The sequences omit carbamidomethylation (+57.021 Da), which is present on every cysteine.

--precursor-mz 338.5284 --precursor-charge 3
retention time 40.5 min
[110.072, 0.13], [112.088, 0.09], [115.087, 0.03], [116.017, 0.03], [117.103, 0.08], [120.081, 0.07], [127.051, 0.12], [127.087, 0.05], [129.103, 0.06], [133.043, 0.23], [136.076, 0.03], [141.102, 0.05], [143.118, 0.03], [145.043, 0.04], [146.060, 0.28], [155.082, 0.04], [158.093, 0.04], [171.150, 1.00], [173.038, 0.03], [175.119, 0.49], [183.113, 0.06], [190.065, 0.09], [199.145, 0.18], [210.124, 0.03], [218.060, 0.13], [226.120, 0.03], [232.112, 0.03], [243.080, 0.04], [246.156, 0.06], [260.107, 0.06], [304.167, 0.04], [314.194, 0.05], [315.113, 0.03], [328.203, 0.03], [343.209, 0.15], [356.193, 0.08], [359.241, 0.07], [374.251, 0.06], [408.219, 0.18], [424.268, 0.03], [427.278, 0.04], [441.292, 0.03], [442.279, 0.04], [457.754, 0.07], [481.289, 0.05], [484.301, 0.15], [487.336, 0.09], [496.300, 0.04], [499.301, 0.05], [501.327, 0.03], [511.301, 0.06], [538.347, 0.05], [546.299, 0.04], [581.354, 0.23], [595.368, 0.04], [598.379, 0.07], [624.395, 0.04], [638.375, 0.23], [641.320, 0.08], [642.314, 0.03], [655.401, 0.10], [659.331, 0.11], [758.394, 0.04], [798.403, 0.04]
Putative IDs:
1) VVCGPGLRR (0.99)
Elemental formula: C42H76N16O11S; Calculated monoisotopic mass: 1012.5600 Da; Intensity explained: 61%; Bond coverage: 6 of 8; Organism: Homo sapiens; Order not fixed by the main ion series: G6-R8
Assignments:
[110.072, 0.13] n/a, [112.088, 0.09] imm. R-NH3, [115.087, 0.03] n/a, [116.017, 0.03] n/a, [117.103, 0.08] n/a, [120.081, 0.07] n/a, [127.051, 0.12] n/a, [127.087, 0.05] internal GP-CO, [129.103, 0.06] n/a, [133.043, 0.23] imm. C(cam), [136.076, 0.03] n/a, [141.102, 0.05] n/a, [143.118, 0.03] n/a, [145.043, 0.04] n/a, [146.060, 0.28] n/a, [155.082, 0.04] internal GP, [158.093, 0.04] y1-NH3, [171.150, 1.00] a2, [173.038, 0.03] n/a, [175.119, 0.49] y1, [183.113, 0.06] n/a, [190.065, 0.09] internal CG-CO, [199.145, 0.18] b2, [210.124, 0.03] n/a, [218.060, 0.13] internal CG, [226.120, 0.03] n/a, [232.112, 0.03] internal VC-CO, [243.080, 0.04] n/a, [246.156, 0.06] n/a, [260.107, 0.06] internal VC, [304.167, 0.04] n/a, [314.194, 0.05] y2-NH3, [315.113, 0.03] internal CGP, [328.203, 0.03] y6²⁺, [343.209, 0.15] n/a, [356.193, 0.08] n/a, [359.241, 0.07] n/a, [374.251, 0.06] n/a, [408.219, 0.18] y7²⁺, [424.268, 0.03] internal PGLR, [427.278, 0.04] y3-NH3, [441.292, 0.03] n/a, [442.279, 0.04] n/a, [457.754, 0.07] y8²⁺, [481.289, 0.05] n/a, [484.301, 0.15] y4-NH3, [487.336, 0.09] n/a, [496.300, 0.04] n/a, [499.301, 0.05] n/a, [501.327, 0.03] y4, [511.301, 0.06] n/a, [538.347, 0.05] n/a, [546.299, 0.04] n/a, [581.354, 0.23] y5-NH3, [595.368, 0.04] n/a, [598.379, 0.07] y5, [624.395, 0.04] n/a, [638.375, 0.23] y6-NH3, [641.320, 0.08] n/a, [642.314, 0.03] n/a, [655.401, 0.10] y6, [659.331, 0.11] n/a, [758.394, 0.04] n/a, [798.403, 0.04] y7-NH3

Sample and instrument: Origin (species): Homo sapiens. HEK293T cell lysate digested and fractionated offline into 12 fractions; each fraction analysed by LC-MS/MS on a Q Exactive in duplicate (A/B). Proteins were subjected to digestion with trypsin. Fragmentation by HCD.